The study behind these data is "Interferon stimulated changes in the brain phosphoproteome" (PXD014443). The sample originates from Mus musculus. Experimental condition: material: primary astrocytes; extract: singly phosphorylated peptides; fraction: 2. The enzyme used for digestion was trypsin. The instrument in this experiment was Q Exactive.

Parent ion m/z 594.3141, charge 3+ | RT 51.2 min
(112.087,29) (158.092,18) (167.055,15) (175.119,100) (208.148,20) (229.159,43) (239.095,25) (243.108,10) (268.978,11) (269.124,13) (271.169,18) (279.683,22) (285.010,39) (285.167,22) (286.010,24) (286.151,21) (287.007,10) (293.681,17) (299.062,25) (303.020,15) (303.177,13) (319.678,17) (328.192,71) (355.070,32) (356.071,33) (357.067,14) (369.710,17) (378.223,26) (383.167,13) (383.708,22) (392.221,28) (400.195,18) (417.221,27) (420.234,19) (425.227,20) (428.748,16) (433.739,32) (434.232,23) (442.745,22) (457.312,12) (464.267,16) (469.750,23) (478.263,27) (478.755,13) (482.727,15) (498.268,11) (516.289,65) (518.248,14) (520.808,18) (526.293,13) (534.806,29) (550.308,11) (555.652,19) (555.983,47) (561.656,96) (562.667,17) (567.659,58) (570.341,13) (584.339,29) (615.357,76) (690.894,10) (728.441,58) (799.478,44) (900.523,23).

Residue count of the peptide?
Peptide length = 13 residues.

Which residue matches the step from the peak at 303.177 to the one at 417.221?
Difference 114.044, in line with asparagine (N) (residue mass 114.043).

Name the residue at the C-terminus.
That is arginine (R).

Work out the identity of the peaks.
imm. R-NH3 at 112.09, y1-NH3 at 158.09, y1 at 175.12, b2(2+) at 229.16, internal-NQ at 243.11, b3-NH3(2+) at 285.17, y2-NH3 at 286.15, b3(2+) at 293.68, y2 at 303.18, b4-H3PO4(2+) at 328.19, b5-H3PO4(2+) at 392.22, y3-NH3 at 400.20, y3 at 417.22, b6-H3PO4(2+) at 442.75, b2 at 457.31, b7-H3PO4(2+) at 478.26, b6-H2O(2+) at 482.73, y4 at 516.29, b7-H2O(2+) at 518.25, b8-H3PO4(2+) at 534.81, precursor-H3PO4(3+) at 561.66, b9-H3PO4(2+) at 584.34, y5 at 615.36, b11-H3PO4(2+) at 690.89, y6 at 728.44, y7 at 799.48, y8 at 900.52

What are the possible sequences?
[+144.1021]-RRES[+79.9663]QTALVVNQR [0.99]